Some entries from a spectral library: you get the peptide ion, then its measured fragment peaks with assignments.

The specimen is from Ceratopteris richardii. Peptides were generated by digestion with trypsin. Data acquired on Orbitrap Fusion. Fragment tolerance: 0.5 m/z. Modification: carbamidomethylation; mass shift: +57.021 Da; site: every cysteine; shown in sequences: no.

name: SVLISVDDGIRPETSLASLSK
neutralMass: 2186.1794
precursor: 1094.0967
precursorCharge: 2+
| peak_mz | abundance (%) | Ion |
| ----- | ----- | ----- |
| 680.3 | 21 |  |
| 737.8 | 12 |  |
| 740.8 | 12 |  |
| 769.5 | 12 |  |
| 779.1 | 12 |  |
| 795.4 | 12 |  |
| 806.7 | 15 |  |
| 811.1 | 15 |  |
| 817.5 | 20 |  |
| 825.1 | 71 |  |
| 826.0 | 25 |  |
| 829.5 | 28 | b8 |
| 831.5 | 25 |  |
| 844.5 | 25 | y16(2+) |
| 862.8 | 39 |  |
| 873.2 | 16 |  |
| 874.0 | 12 |  |
| 880.0 | 12 |  |
| 883.1 | 12 |  |
| 888.0 | 16 | y17(2+) |
| 892.4 | 13 |  |
| 899.0 | 11 |  |
| 911.8 | 19 |  |
| 917.0 | 22 |  |
| 944.6 | 31 | y18(2+) |
| 960.9 | 25 |  |
| 972.2 | 16 |  |
| 974.9 | 13 |  |
| 979.5 | 12 |  |
| 981.7 | 13 |  |
| 986.5 | 15 |  |
| 999.6 | 12 | b10 |
| 1000.9 | 19 |  |
| 1001.7 | 23 |  |
| 1003.5 | 22 |  |
| 1005.6 | 13 |  |
| 1032.6 | 43 | y10 |
| 1033.6 | 27 | y10+i |
| 1037.5 | 11 |  |
| 1044.0 | 12 |  |
| 1050.3 | 12 |  |
| 1056.5 | 22 |  |
| 1057.8 | 15 |  |
| 1058.9 | 13 |  |
| 1059.9 | 16 |  |
| 1062.0 | 14 |  |
| 1064.3 | 25 |  |
| 1065.5 | 18 |  |
| 1067.2 | 28 |  |
| 1069.0 | 20 |  |
| 1073.0 | 14 |  |
| 1074.1 | 23 |  |
| 1075.5 | 36 |  |
| 1076.5 | 37 |  |
| 1077.3 | 30 |  |
| 1081.6 | 14 |  |
| 1085.8 | 21 |  |
| 1124.0 | 11 |  |
| 1125.4 | 17 |  |
| 1134.7 | 13 |  |
| 1135.8 | 26 |  |
| 1146.2 | 16 |  |
| 1155.7 | 47 | b11 |
| 1156.6 | 23 | b11+i |
| 1157.6 | 26 |  |
| 1182.6 | 16 |  |
| 1188.7 | 15 | y11 |
| 1189.5 | 11 | y11+i |
| 1195.4 | 20 |  |
| 1196.4 | 25 |  |
| 1249.8 | 13 |  |
| 1252.4 | 12 |  |
| 1269.1 | 12 |  |
| 1288.6 | 16 |  |
| 1334.2 | 13 |  |
| 1358.8 | 100 | y13 |
| 1359.8 | 66 | y13+i |
| 1360.8 | 27 |  |
| 1381.6 | 13 |  |
| 1444.0 | 15 |  |
| 1473.8 | 27 | y14 |
| 1474.9 | 28 | y14+i |
| 1475.8 | 12 |  |
| 1517.9 | 14 |  |
| 1518.8 | 15 |  |
| 1557.7 | 11 |  |
| 1571.8 | 12 | y15-NH3 |
| 1588.9 | 15 | y15 |
| 1589.9 | 15 | y15+i |
| 1633.7 | 43 |  |
| 1634.7 | 19 |  |
| 1648.8 | 14 |  |
| 1726.1 | 15 |  |
| 1754.0 | 18 | b17 |
| 1754.9 | 23 | b17+i |
| 1774.9 | 23 | y17 |
| 1775.9 | 16 | y17+i |
| 1776.9 | 12 |  |
| 1954.1 | 11 | b19 |
| 1954.9 | 28 |  |
END
Match confidence: 0.99

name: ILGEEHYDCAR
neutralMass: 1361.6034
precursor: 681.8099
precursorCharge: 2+
| peak_mz | abundance (%) | Ion |
| ----- | ----- | ----- |
| 305.8 | 3 |  |
| 330.0 | 7 |  |
| 369.1 | 5 |  |
| 406.1 | 23 | y3 |
| 411.2 | 7 |  |
| 425.4 | 3 |  |
| 429.2 | 5 |  |
| 440.3 | 3 |  |
| 454.2 | 3 |  |
| 466.8 | 7 |  |
| 475.8 | 4 |  |
| 504.3 | 3 |  |
| 507.4 | 3 |  |
| 516.7 | 4 |  |
| 517.4 | 3 |  |
| 521.3 | 14 | y4 |
| 531.3 | 4 |  |
| 540.2 | 5 |  |
| 549.2 | 5 |  |
| 550.7 | 8 |  |
| 559.6 | 2 |  |
| 566.3 | 4 |  |
| 567.2 | 16 |  |
| 568.8 | 100 | y9(2+) |
| 570.3 | 11 |  |
| 571.3 | 14 |  |
| 572.2 | 6 |  |
| 576.2 | 3 |  |
| 578.5 | 3 |  |
| 581.7 | 10 |  |
| 585.9 | 4 |  |
| 597.0 | 8 |  |
| 605.0 | 3 |  |
| 616.5 | 11 | y10-H2O(2+) |
| 617.3 | 3 |  |
| 618.2 | 5 |  |
| 625.3 | 39 | y10(2+) |
| 626.1 | 4 |  |
| 627.5 | 5 |  |
| 632.1 | 2 |  |
| 633.4 | 3 |  |
| 636.4 | 5 |  |
| 637.2 | 3 |  |
| 638.2 | 4 |  |
| 640.6 | 3 |  |
| 643.9 | 4 |  |
| 646.2 | 9 |  |
| 647.1 | 4 |  |
| 649.5 | 7 |  |
| 651.3 | 9 | a6 |
| 652.4 | 8 |  |
| 653.1 | 3 |  |
| 654.3 | 4 |  |
| 660.0 | 6 |  |
| 661.4 | 5 | b6-H2O |
| 662.4 | 5 |  |
| 663.3 | 31 |  |
| 664.1 | 30 |  |
| 664.8 | 8 |  |
| 668.5 | 6 |  |
| 669.8 | 15 |  |
| 671.9 | 12 |  |
| 672.9 | 44 | precursor-H2O(2+) |
| 673.8 | 5 |  |
| 674.9 | 6 |  |
| 710.5 | 3 |  |
| 730.2 | 3 |  |
| 746.0 | 4 |  |
| 774.3 | 6 |  |
| 775.3 | 3 |  |
| 777.7 | 3 |  |
| 792.3 | 4 |  |
| 793.6 | 3 |  |
| 804.6 | 4 |  |
| 813.1 | 4 |  |
| 821.3 | 30 | y6 |
| 822.4 | 7 | y6+i |
| 826.1 | 7 |  |
| 842.4 | 12 | b7 |
| 843.4 | 3 | b7+i |
| 880.3 | 4 |  |
| 885.5 | 3 |  |
| 897.0 | 3 |  |
| 898.1 | 4 |  |
| 902.3 | 3 |  |
| 903.0 | 8 |  |
| 949.5 | 3 |  |
| 950.4 | 15 | y7 |
| 951.3 | 11 | y7+i |
| 957.4 | 14 | b8 |
| 958.5 | 6 | b8+i |
| 1033.0 | 8 |  |
| 1034.0 | 5 |  |
| 1050.3 | 4 |  |
| 1081.1 | 3 |  |
| 1086.6 | 4 |  |
| 1117.3 | 3 |  |
| 1136.4 | 21 | y9 |
| 1137.3 | 7 | y9+i |
| 1188.5 | 5 | b10 |
END
Match confidence: 0.99

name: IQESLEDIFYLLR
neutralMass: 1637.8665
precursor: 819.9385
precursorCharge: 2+
| peak_mz | abundance (%) | Ion |
| ----- | ----- | ----- |
| 242.3 | 4 |  |
| 288.2 | 6 | y2 |
| 369.2 | 17 |  |
| 370.3 | 8 |  |
| 371.1 | 6 |  |
| 401.3 | 9 | y3 |
| 441.4 | 5 |  |
| 452.0 | 5 |  |
| 454.4 | 7 |  |
| 458.1 | 5 | b4 |
| 481.7 | 5 |  |
| 482.3 | 42 |  |
| 483.3 | 15 |  |
| 488.3 | 5 |  |
| 553.3 | 6 | b5-H2O |
| 564.4 | 28 | y4 |
| 565.5 | 8 | y4+i |
| 571.4 | 14 | b5 |
| 575.3 | 12 |  |
| 610.4 | 6 |  |
| 611.4 | 10 |  |
| 688.5 | 5 |  |
| 693.4 | 11 | y5-H2O |
| 700.5 | 18 | b6 |
| 711.5 | 37 | y5 |
| 712.4 | 18 | y5+i |
| 729.4 | 8 |  |
| 734.1 | 5 |  |
| 741.3 | 8 |  |
| 745.0 | 5 |  |
| 749.7 | 39 |  |
| 750.4 | 10 |  |
| 754.7 | 6 |  |
| 763.6 | 10 | y12(2+) |
| 764.5 | 6 |  |
| 769.7 | 8 |  |
| 781.2 | 4 |  |
| 794.2 | 9 |  |
| 797.2 | 7 |  |
| 799.4 | 13 |  |
| 800.4 | 8 |  |
| 802.1 | 21 |  |
| 803.0 | 20 |  |
| 804.0 | 7 |  |
| 805.3 | 10 |  |
| 808.0 | 5 |  |
| 809.0 | 5 |  |
| 810.7 | 9 |  |
| 811.5 | 24 |  |
| 812.4 | 4 |  |
| 881.0 | 4 |  |
| 901.6 | 4 |  |
| 902.4 | 5 |  |
| 911.5 | 6 | b8-NH3 |
| 928.5 | 18 | b8 |
| 929.6 | 6 | b8+i |
| 939.6 | 24 | y7 |
| 940.5 | 18 | y7+i |
| 941.5 | 5 |  |
| 946.1 | 4 |  |
| 972.4 | 5 |  |
| 1028.8 | 4 |  |
| 1029.5 | 100 |  |
| 1030.5 | 79 |  |
| 1031.6 | 21 |  |
| 1034.6 | 6 |  |
| 1057.6 | 6 | b9-H2O |
| 1058.6 | 8 | b9-NH3 |
| 1059.6 | 4 | b9-NH3+i |
| 1064.6 | 10 |  |
| 1065.6 | 10 |  |
| 1068.6 | 38 | y8 |
| 1069.6 | 31 | y8+i |
| 1070.6 | 8 |  |
| 1075.6 | 12 | b9 |
| 1076.4 | 5 | b9+i |
| 1100.7 | 8 |  |
| 1157.6 | 45 |  |
| 1158.6 | 41 |  |
| 1159.6 | 14 |  |
| 1181.6 | 14 | y9 |
| 1182.6 | 8 | y9+i |
| 1183.8 | 4 |  |
| 1221.7 | 6 | b10-NH3 |
| 1238.6 | 4 | b10 |
| 1239.8 | 6 |  |
| 1268.7 | 26 | y10 |
| 1269.7 | 21 | y10+i |
| 1270.8 | 14 |  |
| 1271.7 | 5 |  |
| 1334.6 | 5 | b11-NH3 |
| 1351.8 | 10 | b11 |
| 1352.7 | 11 | b11+i |
| 1353.7 | 5 |  |
| 1380.8 | 5 | y11-NH3 |
| 1397.7 | 46 | y11 |
| 1398.7 | 51 |  |
| 1399.7 | 18 |  |
| 1464.8 | 10 | b12 |
| 1465.8 | 17 |  |
END
Match confidence: 0.99